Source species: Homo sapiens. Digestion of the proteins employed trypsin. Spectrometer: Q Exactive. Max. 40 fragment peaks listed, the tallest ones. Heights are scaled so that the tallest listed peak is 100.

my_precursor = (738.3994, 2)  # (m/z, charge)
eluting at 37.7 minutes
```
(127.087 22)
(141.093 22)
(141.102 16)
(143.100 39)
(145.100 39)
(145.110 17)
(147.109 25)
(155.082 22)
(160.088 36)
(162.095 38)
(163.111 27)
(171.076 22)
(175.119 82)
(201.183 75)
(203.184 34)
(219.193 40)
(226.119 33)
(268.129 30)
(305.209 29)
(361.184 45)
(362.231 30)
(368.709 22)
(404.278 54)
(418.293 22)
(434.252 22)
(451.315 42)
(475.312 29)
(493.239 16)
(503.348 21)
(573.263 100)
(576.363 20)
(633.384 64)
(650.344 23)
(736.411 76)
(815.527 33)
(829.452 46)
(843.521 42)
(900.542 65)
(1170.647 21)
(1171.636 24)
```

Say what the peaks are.
y5 at 573.263 | y1 at 175.119 | b1 at 404.278 | y3 at 361.184 | b2 at 503.348

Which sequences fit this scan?
- (+304.21)-VVLATDPDADR (confidence 0.99)

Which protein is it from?
Glucose 1,6-bisphosphate synthase (PGM2L1, Q6PCE3), residues 327 to 337.

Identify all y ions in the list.
y1, y3 and y5.